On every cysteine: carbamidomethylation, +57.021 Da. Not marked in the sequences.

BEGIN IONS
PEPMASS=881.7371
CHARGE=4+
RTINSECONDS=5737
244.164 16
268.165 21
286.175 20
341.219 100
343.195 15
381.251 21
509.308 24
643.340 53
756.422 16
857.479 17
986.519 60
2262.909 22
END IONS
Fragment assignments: 244.164 (y2), 268.165 (b3-H2O), 286.175 (b3), 341.219 (y3), 343.195 (int TIAG), 381.251 (b4-H2O), 509.308 (b6-H2O), 643.340 (y6), 756.422 (y7), 857.479 (y8), 986.519 (y9)
Top hit: AITIAGIPQSIIECVKQICVVMLETLSQSPPK
Probability: 60%
Observed mass: 3522.919 Da

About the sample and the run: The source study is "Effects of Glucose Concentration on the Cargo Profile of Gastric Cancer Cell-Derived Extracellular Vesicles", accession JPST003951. Derived from Mus musculus. The study asks how glucose availability shapes the cargo of extracellular vesicles released by gastric cancer cells. GAN-KP mouse gastric cancer cells were cultured in normal glucose, high glucose or long-term high glucose (a model of chronic diabetes), and EVs from the conditioned media were profiled by proteomics and transcriptomics. The enzyme used for digestion was trypsin. Instrument: Q Exactive.